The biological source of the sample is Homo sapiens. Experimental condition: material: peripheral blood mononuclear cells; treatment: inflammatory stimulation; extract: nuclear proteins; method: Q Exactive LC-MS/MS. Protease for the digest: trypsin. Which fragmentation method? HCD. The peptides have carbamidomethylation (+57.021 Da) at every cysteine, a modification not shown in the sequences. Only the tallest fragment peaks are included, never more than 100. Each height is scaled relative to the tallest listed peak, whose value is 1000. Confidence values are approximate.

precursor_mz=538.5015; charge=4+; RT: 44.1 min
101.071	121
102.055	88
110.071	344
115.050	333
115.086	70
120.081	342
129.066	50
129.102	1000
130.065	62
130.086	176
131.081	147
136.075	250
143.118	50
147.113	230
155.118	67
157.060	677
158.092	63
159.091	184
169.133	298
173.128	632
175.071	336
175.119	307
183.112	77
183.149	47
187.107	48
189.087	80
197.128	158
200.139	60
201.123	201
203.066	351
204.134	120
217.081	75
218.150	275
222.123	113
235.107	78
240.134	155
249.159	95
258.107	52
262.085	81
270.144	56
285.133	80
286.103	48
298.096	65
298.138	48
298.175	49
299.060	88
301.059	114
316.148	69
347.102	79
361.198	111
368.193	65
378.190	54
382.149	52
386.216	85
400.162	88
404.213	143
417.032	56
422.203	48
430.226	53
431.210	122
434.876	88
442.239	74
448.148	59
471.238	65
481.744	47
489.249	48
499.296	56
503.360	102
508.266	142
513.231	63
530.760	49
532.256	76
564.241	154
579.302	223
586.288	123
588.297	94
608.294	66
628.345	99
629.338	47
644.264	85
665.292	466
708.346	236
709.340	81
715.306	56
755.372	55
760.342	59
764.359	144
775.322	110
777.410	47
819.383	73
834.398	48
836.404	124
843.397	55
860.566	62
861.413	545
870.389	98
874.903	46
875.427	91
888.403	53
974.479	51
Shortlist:
  SDTVDFHCSKLPVTCGEAK (confidence 99%)
Modifications: only the fixed ones | Chemical formula: C90H143N25O32S2 | Monoisotopic mass: 2149.9772 Da | Precursor mass error: -0.2 ppm | From protein: Sp110 nuclear body protein (SP110, Q9HB58) | Residues: 454-472 | Organism: Homo sapiens | Stretches of unproven order: S1-D2, T3-V4, D5-L11, G16-E17
Fragment ions: 102.055 (E immonium), 110.071 (H immonium), 120.081 (F immonium), 129.102 (y1-H2O), 130.086 (y1-NH3), 147.113 (y1), 175.071 (a2), 200.139 (y2-H2O), 201.123 (y2-NH3), 203.066 (b2), 218.150 (y2), 258.107 (int(GEA)), 286.103 (b3-H2O), 298.138 (int(DTV-H2O)), 298.175 (int(PVT)), 316.148 (int(DTV)), 347.102 (int(CGE)), 400.162 (int(DFH)), 404.213 (y4), 422.203 (y8-H2O++), 431.210 (y8++), 448.148 (int(TCGE)), 489.249 (int(CSKL)), 564.241 (y5), 665.292 (y6), 764.359 (y7), 843.397 (y8-H2O), 861.413 (y8), 874.903 (y15++)